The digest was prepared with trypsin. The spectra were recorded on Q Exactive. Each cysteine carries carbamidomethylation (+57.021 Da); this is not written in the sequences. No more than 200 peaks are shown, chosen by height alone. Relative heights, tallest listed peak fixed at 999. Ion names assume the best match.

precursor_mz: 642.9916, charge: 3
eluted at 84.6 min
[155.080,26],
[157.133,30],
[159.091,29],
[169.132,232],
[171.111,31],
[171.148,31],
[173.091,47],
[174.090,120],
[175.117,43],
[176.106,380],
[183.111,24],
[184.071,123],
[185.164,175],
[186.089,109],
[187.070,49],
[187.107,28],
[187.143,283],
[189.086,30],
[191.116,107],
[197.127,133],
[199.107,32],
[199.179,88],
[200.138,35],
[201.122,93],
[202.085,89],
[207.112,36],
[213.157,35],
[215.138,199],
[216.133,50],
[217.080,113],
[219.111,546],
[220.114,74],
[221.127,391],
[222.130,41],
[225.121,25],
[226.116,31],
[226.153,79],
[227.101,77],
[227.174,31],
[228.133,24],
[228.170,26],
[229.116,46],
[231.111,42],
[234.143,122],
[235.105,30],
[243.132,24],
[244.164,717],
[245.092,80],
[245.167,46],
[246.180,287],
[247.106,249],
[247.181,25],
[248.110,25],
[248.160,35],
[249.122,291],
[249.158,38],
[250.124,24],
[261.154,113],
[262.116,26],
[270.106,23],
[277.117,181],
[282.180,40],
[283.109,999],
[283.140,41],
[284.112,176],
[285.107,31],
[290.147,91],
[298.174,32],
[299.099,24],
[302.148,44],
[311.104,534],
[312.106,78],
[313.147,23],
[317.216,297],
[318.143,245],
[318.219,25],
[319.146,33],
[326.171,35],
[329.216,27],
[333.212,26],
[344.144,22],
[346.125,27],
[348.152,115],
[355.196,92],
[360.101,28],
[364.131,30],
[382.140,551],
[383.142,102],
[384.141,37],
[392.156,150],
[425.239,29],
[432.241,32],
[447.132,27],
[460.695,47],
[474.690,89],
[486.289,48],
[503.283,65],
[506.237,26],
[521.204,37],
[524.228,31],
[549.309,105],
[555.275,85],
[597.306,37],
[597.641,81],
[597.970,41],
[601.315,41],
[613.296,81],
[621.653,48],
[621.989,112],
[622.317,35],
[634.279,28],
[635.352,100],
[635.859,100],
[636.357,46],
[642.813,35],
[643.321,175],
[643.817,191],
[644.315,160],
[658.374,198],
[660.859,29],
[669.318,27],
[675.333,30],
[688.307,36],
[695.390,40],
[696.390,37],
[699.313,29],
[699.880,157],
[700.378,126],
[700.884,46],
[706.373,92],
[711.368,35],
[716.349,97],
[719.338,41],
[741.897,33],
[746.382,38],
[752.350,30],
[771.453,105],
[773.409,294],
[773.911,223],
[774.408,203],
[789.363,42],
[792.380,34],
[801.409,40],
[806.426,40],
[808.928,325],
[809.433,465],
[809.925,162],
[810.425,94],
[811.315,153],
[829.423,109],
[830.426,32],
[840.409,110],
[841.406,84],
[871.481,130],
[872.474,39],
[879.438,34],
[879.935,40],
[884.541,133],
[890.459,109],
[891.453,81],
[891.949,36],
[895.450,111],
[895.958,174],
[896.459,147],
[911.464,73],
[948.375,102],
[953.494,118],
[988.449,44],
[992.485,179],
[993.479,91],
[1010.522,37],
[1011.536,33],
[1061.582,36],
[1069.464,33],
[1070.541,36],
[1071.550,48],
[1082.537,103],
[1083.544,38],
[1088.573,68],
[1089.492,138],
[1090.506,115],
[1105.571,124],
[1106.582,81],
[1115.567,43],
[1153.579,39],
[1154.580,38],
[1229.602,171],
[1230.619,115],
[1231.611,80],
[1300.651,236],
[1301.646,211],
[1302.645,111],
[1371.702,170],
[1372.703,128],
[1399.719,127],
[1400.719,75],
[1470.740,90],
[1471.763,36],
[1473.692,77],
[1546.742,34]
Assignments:
246.18	y2
317.22	y3
432.24	y4
503.28	y5
871.48	y9
635.35	y12^2
699.88	y13^2
773.41	y14^2
808.93	y15^2
890.46	y16^2
311.10	b2
382.14	b3
228.17	y2-H2O
247.11	b2-CH4SO
318.14	b3-CH4SO
364.13	b3-H2O
1546.74	b14-CH4SO
283.11	a2
621.65	precursor-CH4SO^3
348.15	int AFE
555.28	int PGTIAD
247.18	y2 M+1
248.11	b2-CH4SO M+1
284.11	a2 M+1
312.11	b2 M+1
318.22	y3 M+1
319.15	b3-CH4SO M+1
383.14	b3 M+1
635.86	y12^2 M+1
636.36	y12^2 M+2
700.38	y13^2 M+1
700.88	y13^2 M+2
773.91	y14^2 M+1
774.41	y14^2 M+2
809.43	y15^2 M+1
Putative peptide: M[+15.9949]YAFEIERPGTIADAVK
Probability correct: 99%
Modifications: oxidation on M1
Formula: C86H135N21O27S
Calculated mass: 1925.9557 Da
Intensity explained: 31%
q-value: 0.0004
Neutral mass: 1925.953 Da
Residues whose order the peaks leave open: I6-R8, P9-I12, V16-K17